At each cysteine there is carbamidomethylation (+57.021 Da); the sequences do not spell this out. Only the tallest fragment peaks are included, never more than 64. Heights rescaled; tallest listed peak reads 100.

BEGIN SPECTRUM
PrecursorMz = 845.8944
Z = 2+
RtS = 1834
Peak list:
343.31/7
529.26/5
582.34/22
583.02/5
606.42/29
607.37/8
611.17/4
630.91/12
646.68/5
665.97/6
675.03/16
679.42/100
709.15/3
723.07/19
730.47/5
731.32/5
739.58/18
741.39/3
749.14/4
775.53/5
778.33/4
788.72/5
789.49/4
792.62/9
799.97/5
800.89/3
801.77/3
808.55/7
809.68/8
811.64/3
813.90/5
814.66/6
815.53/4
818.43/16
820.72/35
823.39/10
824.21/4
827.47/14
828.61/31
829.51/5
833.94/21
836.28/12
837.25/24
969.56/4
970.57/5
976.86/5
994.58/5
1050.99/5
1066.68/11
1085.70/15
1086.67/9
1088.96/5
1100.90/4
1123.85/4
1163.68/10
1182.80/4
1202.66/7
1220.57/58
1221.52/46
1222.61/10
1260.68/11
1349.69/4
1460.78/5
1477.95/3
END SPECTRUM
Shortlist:
* NVEKPESVSDHMYR [almost certain, 99%]
PTMs: none
Monoisotopic mass: 1689.7781 Da
Error: -2.3 ppm
Share of listed intensity explained: 48%
Bond coverage: 7 of 13
Source protein: 5'-deoxynucleotidase HDDC2 (Hddc2, Q3SXD3)
Protein positions: 34-47
Protein's organism: Mus musculus
Residues the ladder does not order: N1-V2, P5-E6, S7-V8, H11-R14
Ion assignments:
343.31	b3
606.42	y4
607.37	y4 M+1
675.03	y11 2+
679.42	b6-H2O
739.58	y12 2+
808.55	y6
837.25	parent-H2O 2+
970.57	b9
994.58	y8
1085.70	b10
1086.67	b10 M+1
1202.66	y10-H2O
1220.57	y10
1221.52	y10 M+1
1460.78	y12-NH3

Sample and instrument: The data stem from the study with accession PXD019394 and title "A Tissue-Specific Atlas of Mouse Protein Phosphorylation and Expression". In terms of species, the sample is from Mus musculus. Recorded for this sample: run type: fraction series; material: brain; extract: whole proteome, in-gel tryptic digest; fraction: 11. Cleaved with trypsin. Instrument: LTQ Orbitrap, CID. Fragment m/z values are accurate only to about 0.5.